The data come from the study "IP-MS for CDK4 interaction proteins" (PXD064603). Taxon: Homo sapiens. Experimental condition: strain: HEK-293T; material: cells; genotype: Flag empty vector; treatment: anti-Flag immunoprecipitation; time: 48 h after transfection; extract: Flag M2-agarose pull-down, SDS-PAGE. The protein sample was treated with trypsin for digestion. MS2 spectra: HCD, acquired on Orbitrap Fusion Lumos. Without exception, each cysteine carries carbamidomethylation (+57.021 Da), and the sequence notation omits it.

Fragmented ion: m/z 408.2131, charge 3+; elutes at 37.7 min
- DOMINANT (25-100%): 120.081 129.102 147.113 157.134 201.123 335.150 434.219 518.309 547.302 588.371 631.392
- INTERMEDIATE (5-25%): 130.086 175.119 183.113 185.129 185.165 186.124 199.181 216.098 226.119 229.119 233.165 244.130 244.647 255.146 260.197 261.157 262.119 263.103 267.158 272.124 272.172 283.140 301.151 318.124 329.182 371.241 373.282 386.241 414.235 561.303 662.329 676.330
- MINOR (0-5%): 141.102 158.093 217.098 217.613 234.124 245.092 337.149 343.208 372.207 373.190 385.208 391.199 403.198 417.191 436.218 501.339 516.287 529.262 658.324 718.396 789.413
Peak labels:
| m/z | ion |
|---|---|
| 175.12 | y1 |
| 335.15 | y2 |
| 434.22 | y3 |
| 217.61 | y3^2+ |
| 547.30 | y4 |
| 662.33 | y5 |
| 186.12 | b2 |
| 301.15 | b3 |
| 414.24 | b4 |
| 561.30 | b5 |
| 676.33 | b6 |
| 789.41 | b7 |
| 158.09 | y1-NH3 |
| 318.12 | y2-NH3 |
| 417.19 | y3-NH3 |
| 283.14 | b3-H2O |
| 658.32 | b6-H2O |
| 386.24 | a4 |
| 373.19 | LVC internal |
| 120.08 | immonium F |
Best match: GKDLFDLVCR
Probability correct: 0.99
Calculated mass: 1221.6176 Da; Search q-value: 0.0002; Protein's organism: Homo sapiens